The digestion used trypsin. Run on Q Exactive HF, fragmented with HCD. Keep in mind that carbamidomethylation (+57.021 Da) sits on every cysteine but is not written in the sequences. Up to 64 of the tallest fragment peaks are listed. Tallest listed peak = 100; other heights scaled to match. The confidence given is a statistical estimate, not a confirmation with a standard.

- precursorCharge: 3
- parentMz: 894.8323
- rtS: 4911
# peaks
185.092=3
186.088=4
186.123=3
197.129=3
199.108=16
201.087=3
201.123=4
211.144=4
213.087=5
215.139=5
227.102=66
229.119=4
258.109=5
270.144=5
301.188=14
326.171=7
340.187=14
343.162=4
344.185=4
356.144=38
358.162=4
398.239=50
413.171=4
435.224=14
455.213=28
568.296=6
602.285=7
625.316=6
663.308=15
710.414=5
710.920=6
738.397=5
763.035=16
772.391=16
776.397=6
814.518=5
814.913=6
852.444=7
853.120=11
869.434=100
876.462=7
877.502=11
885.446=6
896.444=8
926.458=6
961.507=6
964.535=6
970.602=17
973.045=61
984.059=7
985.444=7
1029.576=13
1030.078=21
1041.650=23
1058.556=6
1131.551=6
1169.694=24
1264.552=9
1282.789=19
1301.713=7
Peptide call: GLPEEVIPDLAEHLQAGVVVLGTLGR 90%
Elemental formula: C120H200N32O37
Calculated mass: 2681.4752 Da
Precursor error: -0.1 ppm
Cleavages seen: 9 of 25
Neutral mass: 2681.475 Da
Interpreted peaks: 326.171: IPD internal, 340.187: LPE internal, 356.144: PEE internal, 455.213: PEEV internal, 568.296: PEEVI internal, 625.316: b6, 663.308: PDLAEH internal, 710.414: y14++, 710.920: y14++ iso1, 738.397: b7, 814.518: y8, 876.462: b17-H2O++, 885.446: b17++, 926.458: b18-NH3++, 964.535: y19-NH3++, 970.602: y10, 973.045: y19++, 1029.576: y20++, 1030.078: y20++ iso1, 1041.650: y11, 1169.694: y12, 1282.789: y13